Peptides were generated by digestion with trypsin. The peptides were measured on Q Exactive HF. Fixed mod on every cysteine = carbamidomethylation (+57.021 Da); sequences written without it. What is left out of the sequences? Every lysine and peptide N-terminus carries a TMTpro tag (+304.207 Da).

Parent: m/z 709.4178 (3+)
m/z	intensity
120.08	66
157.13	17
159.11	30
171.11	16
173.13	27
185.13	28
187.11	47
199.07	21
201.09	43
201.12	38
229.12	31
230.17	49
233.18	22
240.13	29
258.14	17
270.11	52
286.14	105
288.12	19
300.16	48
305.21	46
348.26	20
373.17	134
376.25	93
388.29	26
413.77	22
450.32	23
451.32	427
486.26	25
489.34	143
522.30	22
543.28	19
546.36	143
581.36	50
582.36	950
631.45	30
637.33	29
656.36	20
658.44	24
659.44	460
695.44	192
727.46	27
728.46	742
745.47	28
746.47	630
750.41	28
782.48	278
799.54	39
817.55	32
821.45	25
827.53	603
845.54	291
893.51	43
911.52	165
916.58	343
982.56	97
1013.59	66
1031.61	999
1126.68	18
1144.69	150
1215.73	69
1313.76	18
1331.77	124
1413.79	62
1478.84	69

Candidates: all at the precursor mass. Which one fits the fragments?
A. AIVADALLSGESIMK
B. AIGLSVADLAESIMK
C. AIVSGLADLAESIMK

AIGLSVADLAESIMK, choice B. Count the b and y ions that match: 9 for A, 16 for B and 13 for C.

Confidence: near certain
Annotated peaks: 157.13 is LA-CO internal, 159.11 is SV-CO internal, 171.11 is IG internal, 173.13 is LS-CO internal, 185.13 is LA internal, 187.11 is SV internal, 201.09 is AE internal, 201.12 is LS internal, 229.12 is DL internal, 240.13 is GLS-H2O internal, 258.14 is GLS internal, 270.11 is AES-H2O internal, 286.14 is VAD internal, 288.12 is AES internal, 300.16 is ADL internal, 305.21 is intact tag, 348.26 is a(1), 373.17 is SVAD internal, 376.25 is b(1), 451.32 is y(1), 489.34 is b(2), 546.36 is b(3), 582.36 is y(2), 631.45 is a(4), 659.44 is b(4), 695.44 is y(3), 728.46 is b(5)-H2O, 746.47 is b(5), 782.48 is y(4), 817.55 is a(6), 827.53 is b(6)-H2O, 845.54 is b(6), 893.51 is y(5)-H2O, 911.52 is y(5), 916.58 is b(7), 982.56 is y(6), 1013.59 is b(8)-H2O, 1031.61 is b(8), 1126.68 is b(9)-H2O, 1144.69 is b(9), 1215.73 is b(10), 1413.79 is b(12)-H2O